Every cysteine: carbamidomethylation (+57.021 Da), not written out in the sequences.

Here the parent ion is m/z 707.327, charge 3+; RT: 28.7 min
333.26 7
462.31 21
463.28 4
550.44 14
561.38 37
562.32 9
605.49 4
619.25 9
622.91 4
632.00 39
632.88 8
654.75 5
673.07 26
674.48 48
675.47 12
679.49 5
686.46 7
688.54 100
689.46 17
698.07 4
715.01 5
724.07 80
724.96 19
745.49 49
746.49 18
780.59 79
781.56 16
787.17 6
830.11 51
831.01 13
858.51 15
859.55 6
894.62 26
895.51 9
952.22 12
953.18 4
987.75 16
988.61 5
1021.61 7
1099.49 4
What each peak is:
y_3: 333.26
y_4: 462.31
y_5: 561.38
y_6: 674.48
y_7: 745.49
y_8: 858.51
y_9: 1021.61
b_9: 1099.49
b_9++: 550.44
b_10++: 632.00
b_11++: 688.54
b_12++: 724.07
b_13++: 780.59
b_14++: 830.11
b_15++: 894.62
b_16++: 952.22
b_10-H2O++: 622.91
b_11-H2O++: 679.49
b_12-H2O++: 715.01
b_17++ or y_17-H2O++: 987.75
y_4 13C: 463.28
y_5 13C: 562.32
y_6 13C: 675.47
y_7 13C: 746.49
y_8 13C: 859.55
Call: KDHEDESEEYLALVEDAK [0.99]
Formula: C90H138N22O37
Share of listed intensity explained: 81%
Backbone bonds with an ion: 8 of 17
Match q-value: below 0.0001
Precursor neutral mass: 2118.959 Da

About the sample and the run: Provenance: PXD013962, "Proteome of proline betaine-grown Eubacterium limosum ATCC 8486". Source organism: Eubacterium limosum. The sample: strain: ATCC 8486; material: cells; medium: defined medium with 50 mM proline betaine; treatment: growth substrate proline betaine. Proteolysis was carried out with trypsin. MS used: Orbitrap Fusion. Fragment m/z values are accurate only to about 0.5.